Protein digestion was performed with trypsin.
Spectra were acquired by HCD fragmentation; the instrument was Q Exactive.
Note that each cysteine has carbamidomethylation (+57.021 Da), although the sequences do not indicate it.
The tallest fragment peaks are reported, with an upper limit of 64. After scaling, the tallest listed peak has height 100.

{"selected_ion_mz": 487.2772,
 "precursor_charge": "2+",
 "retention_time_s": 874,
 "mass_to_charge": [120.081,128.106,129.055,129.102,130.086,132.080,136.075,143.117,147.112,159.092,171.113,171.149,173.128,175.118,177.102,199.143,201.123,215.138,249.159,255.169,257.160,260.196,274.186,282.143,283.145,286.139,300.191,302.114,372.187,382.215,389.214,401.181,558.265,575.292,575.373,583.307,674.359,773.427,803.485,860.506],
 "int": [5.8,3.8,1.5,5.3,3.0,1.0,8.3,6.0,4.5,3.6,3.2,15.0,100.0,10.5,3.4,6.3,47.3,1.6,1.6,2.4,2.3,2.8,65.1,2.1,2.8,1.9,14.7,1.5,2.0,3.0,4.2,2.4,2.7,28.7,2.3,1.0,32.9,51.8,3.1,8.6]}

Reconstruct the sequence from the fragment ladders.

The precursor sits at m/z 487.2772 with charge 2+, so the neutral mass is 972.540 Da.

Stepping through the y ions from the C-terminus, beginning from water plus a proton (19.018):
y1 175.118: +156.100 = R
y2 274.186: +99.068 = V
y3 389.214: +115.028 = D
y4 575.292: +186.078 = W
y5 674.359: +99.067 = V
y6 773.427: +99.068 = V
Step from the last y ion to MH+: 200.12 = maybe L/I + S, or T + V; order not shown

The b series goes from the N-terminus, and its starting value is a proton (1.007):
b2 201.123: +200.116 = maybe L/I + S, or T + V; order not shown
b3 300.191: +99.068 = V

Sequence with mass gaps: [200.116 Da]VVWDVR.

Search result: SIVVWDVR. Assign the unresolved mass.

Gap 200.116 -> SI (200.116)
Its calculated mass is 972.539 Da, and the precursor gives 972.540.

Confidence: high, 99%
Ions assigned: immonium W = 159.092, int VV-CO = 171.149, a2 = 173.128, y1 = 175.118, int VV = 199.143, b2 = 201.123, y2-NH3 = 257.160, y2 = 274.186, b3 = 300.191, int WD = 302.114, y3-NH3 = 372.187, y3 = 389.214, int VWD = 401.181, y4-NH3 = 558.265, y4 = 575.292, y5 = 674.359, y6 = 773.427